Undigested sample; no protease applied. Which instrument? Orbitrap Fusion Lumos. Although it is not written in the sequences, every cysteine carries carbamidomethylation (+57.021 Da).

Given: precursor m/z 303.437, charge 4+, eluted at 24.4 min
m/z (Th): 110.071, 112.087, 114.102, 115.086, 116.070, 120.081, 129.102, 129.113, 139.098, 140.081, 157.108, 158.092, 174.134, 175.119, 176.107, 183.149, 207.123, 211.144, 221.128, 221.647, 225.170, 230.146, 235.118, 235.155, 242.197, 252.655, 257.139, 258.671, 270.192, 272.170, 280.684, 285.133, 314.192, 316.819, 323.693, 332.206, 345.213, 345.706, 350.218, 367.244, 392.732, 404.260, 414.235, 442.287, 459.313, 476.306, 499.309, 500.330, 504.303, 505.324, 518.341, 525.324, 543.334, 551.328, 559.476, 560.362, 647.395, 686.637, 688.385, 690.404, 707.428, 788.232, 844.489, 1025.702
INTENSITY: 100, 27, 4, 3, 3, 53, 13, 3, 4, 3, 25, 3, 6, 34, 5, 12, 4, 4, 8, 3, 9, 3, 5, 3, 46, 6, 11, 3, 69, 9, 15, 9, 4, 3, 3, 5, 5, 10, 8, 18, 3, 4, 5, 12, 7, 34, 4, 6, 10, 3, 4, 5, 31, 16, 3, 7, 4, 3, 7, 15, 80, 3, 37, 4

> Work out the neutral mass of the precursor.
Neutral mass: 1209.719 Da; formula: (m/z − 1.00728) × 4.

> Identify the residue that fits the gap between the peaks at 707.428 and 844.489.
The separation is 137.061, consistent with histidine (H) at residue mass 137.059.

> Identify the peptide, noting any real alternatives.
RLPHFTKRR
Match probability: 99%
Alternatives: none found

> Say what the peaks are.
110.071 [immonium H], 112.087 [immonium R-NH3], 120.081 [immonium F], 129.113 [a1], 157.108 [y1-H2O], 158.092 [y1-NH3], 175.119 [y1], 183.149 [int. LP-CO], 207.123 [int. PH-CO], 211.144 [int. LP], 221.647 [y3-NH3^2], 235.118 [int. PH], 242.197 [a2], 252.655 [b4^2], 257.139 [int. HF-CO], 270.192 [b2], 272.170 [y4-NH3^2], 280.684 [y4^2], 285.133 [int. HF], 314.192 [y2-NH3], 345.213 [y5-H2O^2], 345.706 [y5-NH3^2], 350.218 [b3-NH3], 367.244 [b3], 414.235 [y6-NH3^2], 442.287 [y3-NH3], 459.313 [y3], 476.306 [a4], 504.303 [b4], 543.334 [y4-NH3], 560.362 [y4], 690.404 [y5-NH3], 707.428 [y5], 844.489 [y6]